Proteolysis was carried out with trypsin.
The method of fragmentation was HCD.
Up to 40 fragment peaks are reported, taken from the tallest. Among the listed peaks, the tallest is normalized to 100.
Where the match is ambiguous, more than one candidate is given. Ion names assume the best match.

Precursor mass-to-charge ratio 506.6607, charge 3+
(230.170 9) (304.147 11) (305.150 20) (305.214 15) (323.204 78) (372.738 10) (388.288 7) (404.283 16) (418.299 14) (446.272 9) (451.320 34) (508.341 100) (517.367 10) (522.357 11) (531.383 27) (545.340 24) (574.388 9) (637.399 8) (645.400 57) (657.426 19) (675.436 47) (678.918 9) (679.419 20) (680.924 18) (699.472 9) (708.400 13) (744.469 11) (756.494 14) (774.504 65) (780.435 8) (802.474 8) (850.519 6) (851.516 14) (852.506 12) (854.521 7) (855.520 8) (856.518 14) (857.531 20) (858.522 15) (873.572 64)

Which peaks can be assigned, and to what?
508.341 y2, 323.204 y3^2, 774.504 b5, 873.572 b6, 645.400 y3, 675.436 b4, 451.320 y1, 657.426 b4-18, 404.283 b1, 305.214 tag ion, 756.494 b5-18, 744.469 y4, 517.367 b2, 372.738 y4^2, 574.388 b3

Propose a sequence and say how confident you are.
(tmtpro)-VLGTVVHGK(tmtpro)
Match confidence: 99%

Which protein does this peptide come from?
Mitochondrial carrier homolog 2 (Mtch2, Q791V5), residues 82 to 90.

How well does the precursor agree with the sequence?
Expected m/z 506.6602; deviation +1.1 ppm.

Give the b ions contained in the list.
b1, b2, b3, b4, b5 and b6.

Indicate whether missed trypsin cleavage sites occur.
There are none.